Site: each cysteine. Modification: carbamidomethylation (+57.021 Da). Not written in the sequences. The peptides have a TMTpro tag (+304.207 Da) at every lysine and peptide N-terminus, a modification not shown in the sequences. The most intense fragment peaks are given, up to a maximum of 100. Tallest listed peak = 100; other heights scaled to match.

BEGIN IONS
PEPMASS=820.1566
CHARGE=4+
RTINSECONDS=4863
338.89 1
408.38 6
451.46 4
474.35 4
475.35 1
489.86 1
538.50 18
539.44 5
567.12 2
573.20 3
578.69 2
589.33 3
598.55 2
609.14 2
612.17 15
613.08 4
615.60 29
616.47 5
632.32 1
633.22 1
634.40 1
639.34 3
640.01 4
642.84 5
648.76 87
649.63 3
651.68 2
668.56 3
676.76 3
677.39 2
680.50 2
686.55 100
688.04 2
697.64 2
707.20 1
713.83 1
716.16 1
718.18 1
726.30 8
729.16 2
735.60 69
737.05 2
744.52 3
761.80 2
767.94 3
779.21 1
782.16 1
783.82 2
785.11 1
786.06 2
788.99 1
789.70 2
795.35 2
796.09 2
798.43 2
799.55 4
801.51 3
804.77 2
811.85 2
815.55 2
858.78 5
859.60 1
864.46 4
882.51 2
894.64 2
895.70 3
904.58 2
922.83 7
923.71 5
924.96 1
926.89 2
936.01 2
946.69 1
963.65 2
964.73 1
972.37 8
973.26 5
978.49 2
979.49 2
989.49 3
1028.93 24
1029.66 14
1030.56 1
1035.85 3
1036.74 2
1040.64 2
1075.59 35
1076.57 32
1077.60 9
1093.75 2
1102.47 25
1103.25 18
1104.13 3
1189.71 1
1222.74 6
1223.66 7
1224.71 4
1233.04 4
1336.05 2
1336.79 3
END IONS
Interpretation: ISHGHTYDASNLDQVLFPYPEDNGQR
Certainty: secure, 99%
Chemical formula: C138[13C]7H214N38[15N]2O47 | Precursor error: +6.5 ppm | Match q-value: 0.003 | Residues whose order the peaks leave open: I1-D13, P18-Y19, P20-E21, N23-R26
Matched peaks: [(648.76, "b15^3"), (1075.59, "y9"), (615.60, "b14^3"), (1102.47, "b17^2"), (1028.93, "b16^2"), (538.50, "y9^2"), (612.17, "y10^2"), (1029.66, "b25-H2O^3 or b25-NH3^3"), (972.37, "b15^2"), (922.83, "b14^2"), (1222.74, "y10"), (858.78, "b13^2"), (474.35, "y4"), (589.33, "y5"), (815.55, "y7"), (475.35, "y4 iso1")]

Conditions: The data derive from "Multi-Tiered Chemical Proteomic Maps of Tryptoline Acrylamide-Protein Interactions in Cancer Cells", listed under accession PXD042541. The sample originates from Homo sapiens. Recorded for this sample: strain: Ramos; material: cells. Digestion protease: trypsin. Tandem mass spectra were obtained by CID. Fragment masses are of low resolution, good to about 0.5 m/z.